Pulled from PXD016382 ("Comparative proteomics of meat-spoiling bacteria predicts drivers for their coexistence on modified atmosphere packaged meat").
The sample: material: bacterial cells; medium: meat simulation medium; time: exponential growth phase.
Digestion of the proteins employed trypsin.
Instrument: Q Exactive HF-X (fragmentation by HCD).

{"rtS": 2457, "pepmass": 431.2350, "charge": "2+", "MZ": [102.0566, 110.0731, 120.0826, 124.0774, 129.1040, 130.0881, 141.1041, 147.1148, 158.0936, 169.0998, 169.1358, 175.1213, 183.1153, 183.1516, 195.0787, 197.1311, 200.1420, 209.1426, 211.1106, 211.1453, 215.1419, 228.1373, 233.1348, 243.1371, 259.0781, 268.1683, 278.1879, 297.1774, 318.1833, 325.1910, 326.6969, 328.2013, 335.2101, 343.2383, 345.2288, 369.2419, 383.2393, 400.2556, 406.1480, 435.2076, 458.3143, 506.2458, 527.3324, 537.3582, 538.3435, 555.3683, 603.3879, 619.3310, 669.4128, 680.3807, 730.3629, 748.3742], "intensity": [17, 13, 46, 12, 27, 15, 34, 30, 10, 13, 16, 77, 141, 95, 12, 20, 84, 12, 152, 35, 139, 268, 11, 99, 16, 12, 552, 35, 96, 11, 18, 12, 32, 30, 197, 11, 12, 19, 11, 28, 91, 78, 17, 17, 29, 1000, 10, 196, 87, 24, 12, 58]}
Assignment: LELAMER (prob. 0.70) / LEIAMER (prob. 0.30)
Leucine and isoleucine cannot be told apart here.
Neutral mass: 860.455 Da
Matched peaks, taking the likeliest candidate:
E immonium 102.06
y1-NH3 158.09
y1 175.12
a2 215.14
b2 243.14
y3 435.21
y4 506.25
y5 619.33
y6-H2O 730.36
y6 748.37